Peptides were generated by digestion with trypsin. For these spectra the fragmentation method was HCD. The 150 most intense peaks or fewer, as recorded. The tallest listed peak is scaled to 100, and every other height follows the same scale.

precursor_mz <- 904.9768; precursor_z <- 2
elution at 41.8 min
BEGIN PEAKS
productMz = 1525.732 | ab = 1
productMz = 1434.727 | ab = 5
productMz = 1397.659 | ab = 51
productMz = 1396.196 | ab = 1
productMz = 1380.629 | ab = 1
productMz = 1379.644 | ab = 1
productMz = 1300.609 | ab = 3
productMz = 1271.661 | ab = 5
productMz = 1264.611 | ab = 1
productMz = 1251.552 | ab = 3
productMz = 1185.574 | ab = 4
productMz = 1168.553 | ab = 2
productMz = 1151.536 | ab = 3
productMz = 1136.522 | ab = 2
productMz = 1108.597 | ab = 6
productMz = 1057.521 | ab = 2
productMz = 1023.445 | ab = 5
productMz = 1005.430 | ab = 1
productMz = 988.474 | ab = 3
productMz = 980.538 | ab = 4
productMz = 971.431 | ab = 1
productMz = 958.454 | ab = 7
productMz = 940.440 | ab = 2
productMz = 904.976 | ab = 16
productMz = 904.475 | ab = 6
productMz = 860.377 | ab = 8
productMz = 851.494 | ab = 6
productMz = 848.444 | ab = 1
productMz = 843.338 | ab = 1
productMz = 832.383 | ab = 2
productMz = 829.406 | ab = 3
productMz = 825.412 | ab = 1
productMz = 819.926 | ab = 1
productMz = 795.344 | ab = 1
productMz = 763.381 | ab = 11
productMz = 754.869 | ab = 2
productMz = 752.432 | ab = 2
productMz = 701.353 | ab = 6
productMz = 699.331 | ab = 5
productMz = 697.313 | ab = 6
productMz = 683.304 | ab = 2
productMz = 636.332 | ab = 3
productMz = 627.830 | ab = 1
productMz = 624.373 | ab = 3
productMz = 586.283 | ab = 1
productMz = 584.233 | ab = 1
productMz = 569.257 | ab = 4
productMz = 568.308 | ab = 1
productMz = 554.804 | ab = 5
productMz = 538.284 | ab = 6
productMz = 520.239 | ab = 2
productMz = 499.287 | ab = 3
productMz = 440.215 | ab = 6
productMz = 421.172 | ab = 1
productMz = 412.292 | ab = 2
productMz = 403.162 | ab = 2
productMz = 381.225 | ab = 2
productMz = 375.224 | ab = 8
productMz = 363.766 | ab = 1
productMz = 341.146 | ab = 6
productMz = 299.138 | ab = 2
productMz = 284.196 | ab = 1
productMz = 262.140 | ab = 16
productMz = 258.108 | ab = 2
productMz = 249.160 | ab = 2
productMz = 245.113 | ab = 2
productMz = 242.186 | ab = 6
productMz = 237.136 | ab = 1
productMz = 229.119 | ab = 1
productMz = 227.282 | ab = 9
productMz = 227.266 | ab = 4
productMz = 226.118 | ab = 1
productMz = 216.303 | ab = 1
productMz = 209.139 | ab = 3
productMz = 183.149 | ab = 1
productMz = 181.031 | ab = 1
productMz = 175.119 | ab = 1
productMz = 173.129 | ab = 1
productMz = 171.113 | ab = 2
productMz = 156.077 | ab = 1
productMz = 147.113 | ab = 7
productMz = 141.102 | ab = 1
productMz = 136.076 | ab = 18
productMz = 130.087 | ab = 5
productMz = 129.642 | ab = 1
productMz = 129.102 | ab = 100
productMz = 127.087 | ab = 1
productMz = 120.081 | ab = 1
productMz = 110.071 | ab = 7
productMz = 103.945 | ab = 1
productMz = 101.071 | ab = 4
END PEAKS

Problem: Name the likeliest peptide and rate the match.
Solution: LGIKPDQVEQYYIDK (99%)

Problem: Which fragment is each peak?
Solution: 101.071 is imm. Q | 129.102 is y_1-H2O | 130.087 is y_1-NH3 | 136.076 is imm. Y | 147.113 is y_1 | 171.113 is b_2 | 229.119 is int. VE | 242.186 is int. IK | 245.113 is y_2-NH3 | 258.108 is int. EQ | 262.140 is y_2 | 284.196 is b_3 | 341.146 is int. PDQ | 375.224 is y_3 | 403.162 is int. EQY-H2O | 412.292 is b_4 | 421.172 is int. EQY | 440.215 is int. YYI | 520.239 is int. VEQY | 538.284 is y_4 | 554.804 is b_10²⁺ | 569.257 is int. PDQVE | 584.233 is int. EQYY | 624.373 is b_6 | 627.830 is b_11-NH3²⁺ | 636.332 is b_11²⁺ | 697.313 is int. PDQVEQ | 699.331 is y_11²⁺ | 701.353 is y_5 | 752.432 is b_7 | 754.869 is y_12-NH3²⁺ | 763.381 is y_12²⁺ | 819.926 is y_13²⁺ | 829.406 is y_6 | 848.444 is y_14²⁺ | 851.494 is b_8 | 904.976 is precursor²⁺ | 940.440 is y_7-H2O | 958.454 is y_7 | 980.538 is b_9 | 1057.521 is y_8 | 1108.597 is b_10 | 1168.553 is y_9-NH3 | 1185.574 is y_9 | 1271.661 is b_11 | 1300.609 is y_10 | 1379.644 is y_11-H2O | 1380.629 is y_11-NH3 | 1397.659 is y_11 | 1434.727 is b_12 | 1525.732 is y_12